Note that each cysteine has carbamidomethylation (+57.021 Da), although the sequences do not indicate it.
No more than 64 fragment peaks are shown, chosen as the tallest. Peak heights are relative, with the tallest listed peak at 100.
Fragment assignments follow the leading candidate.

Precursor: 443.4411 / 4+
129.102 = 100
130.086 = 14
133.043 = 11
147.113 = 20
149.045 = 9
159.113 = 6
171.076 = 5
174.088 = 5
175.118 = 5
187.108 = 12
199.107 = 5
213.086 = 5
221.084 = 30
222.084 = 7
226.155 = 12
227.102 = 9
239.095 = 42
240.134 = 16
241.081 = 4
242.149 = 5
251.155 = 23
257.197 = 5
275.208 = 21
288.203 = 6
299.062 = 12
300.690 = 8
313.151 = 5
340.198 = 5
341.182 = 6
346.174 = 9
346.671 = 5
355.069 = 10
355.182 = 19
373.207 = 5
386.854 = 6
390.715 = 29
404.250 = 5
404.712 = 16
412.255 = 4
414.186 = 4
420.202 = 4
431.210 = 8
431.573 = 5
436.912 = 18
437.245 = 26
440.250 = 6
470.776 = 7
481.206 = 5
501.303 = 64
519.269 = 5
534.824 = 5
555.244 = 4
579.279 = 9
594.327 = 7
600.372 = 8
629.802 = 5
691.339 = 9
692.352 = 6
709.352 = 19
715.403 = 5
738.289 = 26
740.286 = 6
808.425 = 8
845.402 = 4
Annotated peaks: y1-H2O at 129.102, y6 at 738.289, y1 at 147.113, y1-NH3 at 130.086, imm(C(cam)) at 133.043, b4 at 431.210, y4 at 481.206, y9 2+ at 555.244
ID: KAACACDQKPCSCSK 0.90
Chemical formula: C67H115N23O25S4
Precursor mass error: +2.0 ppm
Matched intensity: 24%
Cleavages seen: 5 of 14
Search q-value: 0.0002
From protein: Glutamate decarboxylase 2 (GAD2, Q05329)
Protein positions: 70-84
Precursor neutral mass: 1769.735 Da
Residues whose order the peaks leave open: K1-C4, A5-C6, D7-K9, P10-C11, S12-S14

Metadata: Sample organism: Homo sapiens. Conditions of this sample: material: frontal cortex; clinical group: normal. Protease for the digest: trypsin. Spectra were acquired by HCD fragmentation; the instrument was Q Exactive HF.